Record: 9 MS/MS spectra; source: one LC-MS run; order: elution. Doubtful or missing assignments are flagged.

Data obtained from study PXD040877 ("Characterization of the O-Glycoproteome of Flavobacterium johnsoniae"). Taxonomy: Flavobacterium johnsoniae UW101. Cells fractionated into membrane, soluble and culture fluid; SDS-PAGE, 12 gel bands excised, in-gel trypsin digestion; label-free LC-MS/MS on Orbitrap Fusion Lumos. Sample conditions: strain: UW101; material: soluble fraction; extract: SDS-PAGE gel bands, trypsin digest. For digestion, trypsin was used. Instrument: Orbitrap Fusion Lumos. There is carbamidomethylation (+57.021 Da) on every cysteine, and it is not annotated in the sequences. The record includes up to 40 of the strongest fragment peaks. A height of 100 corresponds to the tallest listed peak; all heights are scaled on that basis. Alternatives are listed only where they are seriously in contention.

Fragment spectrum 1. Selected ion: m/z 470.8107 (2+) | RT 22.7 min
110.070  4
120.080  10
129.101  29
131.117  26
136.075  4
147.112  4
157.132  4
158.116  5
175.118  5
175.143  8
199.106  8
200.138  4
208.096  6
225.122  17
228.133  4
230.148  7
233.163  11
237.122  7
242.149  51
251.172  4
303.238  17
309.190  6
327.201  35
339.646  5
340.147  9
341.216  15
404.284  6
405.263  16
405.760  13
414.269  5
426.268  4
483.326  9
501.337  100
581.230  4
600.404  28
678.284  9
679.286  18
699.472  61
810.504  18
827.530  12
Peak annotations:
- y1+ +K, 147.11
- y2+ +K(+28.03), 303.24
- y3+ +T, 404.28
- y4+ +P, 501.34
- y4++, 251.17
- y5+ +V, 600.40
- y6+ +V, 699.47
- y7+ +Q, 827.53
- y7++, 414.27
- b2+ +IQ, 242.15
- b3+ +V, 341.22
- y1-H2O+, 129.10
- y4-H2O+, 483.33
- y7-NH3+, 810.50
- y7-H2O++, 405.26
- y7-NH3++, 405.76
- b2-NH3+, 225.12
- int. PT, 199.11
- int. QV-CO, 200.14
- int. QV, 228.13
- int. QVV, 327.20
Possible sequences:
  IQVVPTK(+28.03)K (confidence 50%)
  IQVVPTKK(+28.03) (confidence 40%)
These differ only in where the modification sits.

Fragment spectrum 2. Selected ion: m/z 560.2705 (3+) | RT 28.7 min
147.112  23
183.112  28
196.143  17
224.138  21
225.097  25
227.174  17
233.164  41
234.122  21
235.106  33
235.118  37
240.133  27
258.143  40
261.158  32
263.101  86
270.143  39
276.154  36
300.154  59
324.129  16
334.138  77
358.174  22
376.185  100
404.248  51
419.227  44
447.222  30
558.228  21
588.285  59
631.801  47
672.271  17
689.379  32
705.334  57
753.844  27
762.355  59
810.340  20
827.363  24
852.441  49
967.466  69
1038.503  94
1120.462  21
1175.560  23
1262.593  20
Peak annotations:
- y1+ +K, 147.11
- y2+ +E, 276.15
- y3+ +K, 404.25
- y6+ +EGV, 689.38
- y7+ +Y, 852.44
- y8+ +D, 967.47
- y9+ +A, 1038.50
- y10+ +H, 1175.56
- y10++, 588.29
- y11+ +S, 1262.59
- y11++, 631.80
- y12++ +F, 705.33
- y13++ +N, 762.36
- b2+ +(+42.01)-IN, 270.14
- b7+, 827.36
- y2-H2O+, 258.14
- y13-NH3++, 753.84
- b7-NH3+, 810.34
- int. SH, 225.10
- int. FS, 235.11
- int. HAD, 324.13
Possible sequences:
  (+42.01)-INFSHADYEGVKEK (confidence 80%)

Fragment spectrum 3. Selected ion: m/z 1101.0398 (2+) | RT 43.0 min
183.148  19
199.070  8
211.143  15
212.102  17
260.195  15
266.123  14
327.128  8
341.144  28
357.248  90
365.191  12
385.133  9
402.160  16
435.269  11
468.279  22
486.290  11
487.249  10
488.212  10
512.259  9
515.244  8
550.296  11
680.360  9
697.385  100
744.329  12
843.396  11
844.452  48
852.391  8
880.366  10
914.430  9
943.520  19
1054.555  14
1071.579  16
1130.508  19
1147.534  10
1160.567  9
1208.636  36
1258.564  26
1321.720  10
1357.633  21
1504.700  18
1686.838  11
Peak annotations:
- y2+ +LK, 260.20
- y3+ +P, 357.25
- y4+ +E, 486.29
- y6+ +PN, 697.39
- y7+ +F, 844.45
- y8+ +V, 943.52
- y9+ +Q, 1071.58
- y10+ +H, 1208.64
- y11+ +L, 1321.72
- y14+ +SDY, 1686.84
- b4+, 402.16
- b5+ +L, 515.24
- b8+ +SDY, 880.37
- b10+ +LH, 1130.51
- b11+ +Q, 1258.56
- b12+ +V, 1357.63
- b13+ +F, 1504.70
- y4-H2O+, 468.28
- y6-NH3+, 680.36
- y9-NH3+, 1054.56
- b2-H2O+, 199.07
- b3-H2O+, 327.13
- b4-NH3+, 385.13
- a5+, 487.25
- int. PL-CO, 183.15
- int. PL, 211.14
- int. PN, 212.10
- int. HQ, 266.12
- int. PNE, 341.14
- int. HQV, 365.19
- int. FPNE, 488.21
- int. HQVF, 512.26
Possible sequences:
  N(+0.98)TQGLSDYLHQVFPNEPLK (confidence 95%)

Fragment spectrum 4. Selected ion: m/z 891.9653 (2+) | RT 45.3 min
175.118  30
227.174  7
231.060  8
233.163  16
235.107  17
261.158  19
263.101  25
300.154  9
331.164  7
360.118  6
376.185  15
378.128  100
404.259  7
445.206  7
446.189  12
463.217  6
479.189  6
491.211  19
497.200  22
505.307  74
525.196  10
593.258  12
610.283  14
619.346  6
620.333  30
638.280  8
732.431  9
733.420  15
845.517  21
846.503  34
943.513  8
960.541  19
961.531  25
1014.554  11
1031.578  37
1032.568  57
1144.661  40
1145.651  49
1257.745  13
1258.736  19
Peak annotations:
- y1+ +R, 175.12
- y3+ +TK, 404.26
- y4+ +T, 505.31
- y5+ +N(+0.98), 620.33
- y6+ +L, 733.42
- y7+ +I, 846.50
- y8+ +D, 961.53
- y9+ +A, 1032.57
- y10+ +L, 1145.65
- y11+ +L, 1258.74
- b2+ +FD, 263.10
- b3+ +D, 378.13
- b4+ +F, 525.20
- b5+ +L, 638.28
- y8-H2O+, 943.51
- y9-H2O+, 1014.55
- b3-H2O+, 360.12
- a2+, 235.11
- a4+, 497.20
- a5+, 610.28
- int. LL, 227.17
- int. DD, 231.06
- int. FL-CO, 233.16
- int. FL, 261.16
- int. LAD, 300.15
- int. DFL, 376.19
- int. DDFL, 491.21
Possible sequences:
  FDDFLLADILN(+0.98)TTKR (confidence 90%)
  FDDFLLADILNTTKR isolated at M+1 (confidence 5%)
The extra dalton could be deamidation or an isotope peak.

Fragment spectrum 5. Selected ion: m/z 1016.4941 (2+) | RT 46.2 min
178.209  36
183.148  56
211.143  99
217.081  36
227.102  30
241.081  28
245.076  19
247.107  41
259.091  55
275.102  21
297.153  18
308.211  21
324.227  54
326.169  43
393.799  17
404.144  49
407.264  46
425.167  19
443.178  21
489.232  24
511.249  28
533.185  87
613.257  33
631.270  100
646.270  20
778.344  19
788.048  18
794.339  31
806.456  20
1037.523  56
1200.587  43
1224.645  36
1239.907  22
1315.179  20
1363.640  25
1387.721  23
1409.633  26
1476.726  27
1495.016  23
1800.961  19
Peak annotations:
- y3+ +FIK, 407.26
- y8+, 1037.52
- y9+ +Y, 1200.59
- y10+ +Y, 1363.64
- y11+ +L, 1476.73
- b2+ +TD, 217.08
- b4+ +EP, 443.18
- b4-H2O+, 425.17
Possible sequences:
  TDEPLLYYPLDSW(+31.99)FIK (confidence 35%)

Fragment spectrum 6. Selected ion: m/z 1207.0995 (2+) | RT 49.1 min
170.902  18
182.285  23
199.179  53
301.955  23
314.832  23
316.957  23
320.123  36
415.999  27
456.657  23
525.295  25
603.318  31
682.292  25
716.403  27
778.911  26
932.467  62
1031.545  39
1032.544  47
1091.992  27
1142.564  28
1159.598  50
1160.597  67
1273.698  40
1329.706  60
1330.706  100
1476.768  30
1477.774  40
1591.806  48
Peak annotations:
- y6+, 603.32
- y7+ +I, 716.40
- y9+ +SE, 932.47
- y10+ +V, 1031.55
- y11+ +Q, 1159.60
- y13+ +GL, 1329.71
- y14+ +F, 1476.77
- y15+ +N(+0.98), 1591.81
- y11-NH3+, 1142.56
- a2+, 199.18
- int. FDG, 320.12
- y10+ M+1, 1032.54
- y11+ M+1, 1160.60
- y14+ M+1, 1477.77
Possible sequences:
  LLFDGFEN(+0.98)FGLQVSEINGGSLR (confidence 80%)
  LLFDGFENFGLQ(+0.98)VSEINGGSLR (confidence 5%)
These differ only in where the modification sits.

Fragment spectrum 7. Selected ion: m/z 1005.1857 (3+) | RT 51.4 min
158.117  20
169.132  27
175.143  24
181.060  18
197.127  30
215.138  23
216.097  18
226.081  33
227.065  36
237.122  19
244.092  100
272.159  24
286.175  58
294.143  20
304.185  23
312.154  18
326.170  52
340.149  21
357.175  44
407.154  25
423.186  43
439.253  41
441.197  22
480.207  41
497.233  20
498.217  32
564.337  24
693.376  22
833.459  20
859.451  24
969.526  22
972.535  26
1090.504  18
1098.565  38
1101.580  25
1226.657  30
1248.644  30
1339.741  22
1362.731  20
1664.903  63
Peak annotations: nothing assigned
Possible sequences: not identified

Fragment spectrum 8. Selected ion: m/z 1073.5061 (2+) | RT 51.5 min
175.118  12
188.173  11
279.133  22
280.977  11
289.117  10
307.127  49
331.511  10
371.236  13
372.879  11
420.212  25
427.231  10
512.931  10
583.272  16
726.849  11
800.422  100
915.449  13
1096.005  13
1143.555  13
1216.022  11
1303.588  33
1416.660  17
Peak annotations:
- y1+ +R, 175.12
- y7+, 800.42
- y8+ +D, 915.45
- y10+ +ID, 1143.56
- y11+ +C, 1303.59
- y12+ +I, 1416.66
- b2+ +(+42.01)-TY, 307.13
- b3+ +L, 420.21
- b4+ +Y, 583.27
- b2-H2O+, 289.12
- a2+, 279.13
Possible sequences:
  (+42.01)-TYLYFICIDDPEVNVSR (confidence 85%)

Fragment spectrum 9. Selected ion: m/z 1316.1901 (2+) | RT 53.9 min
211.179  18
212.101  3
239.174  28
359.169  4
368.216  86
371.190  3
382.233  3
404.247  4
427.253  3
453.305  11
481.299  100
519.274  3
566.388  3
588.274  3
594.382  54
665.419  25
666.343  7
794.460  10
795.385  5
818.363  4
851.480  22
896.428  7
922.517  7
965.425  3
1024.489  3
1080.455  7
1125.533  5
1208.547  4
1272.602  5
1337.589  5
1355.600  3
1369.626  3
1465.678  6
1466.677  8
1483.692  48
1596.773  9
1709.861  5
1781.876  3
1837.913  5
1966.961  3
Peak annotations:
- y3+ +KEK, 404.25
- y4+ +D, 519.27
- y5+ +F, 666.34
- y6+ +E, 795.39
- y7+ +T, 896.43
- y8+ +Q, 1024.49
- y9+ +T, 1125.53
- y10+ +F, 1272.60
- y12+ +PN, 1483.69
- y13+ +L, 1596.77
- y14+ +L, 1709.86
- y16+ +GA, 1837.91
- y17+ +E, 1966.96
- b2+ +(+26.02)-VL, 239.17
- b3+ +E, 368.22
- b4+ +L, 481.30
- b5+ +L, 594.38
- b6+ +A, 665.42
- b7+ +E, 794.46
- b8+ +G, 851.48
- b9+ +A, 922.52
- y11-NH3+, 1369.63
- y12-H2O+, 1465.68
- y12-NH3+, 1466.68
- a2+, 211.18
- a4+, 453.31
- a5+, 566.39
- int. PN, 212.10
- int. PNF, 359.17
- int. LAEG, 371.19
- int. ELLA, 427.25
- int. PNFTQ, 588.27
Possible sequences:
  (+26.02)-VLELLAEGALLPNFTQTEFDKEK (confidence 90%)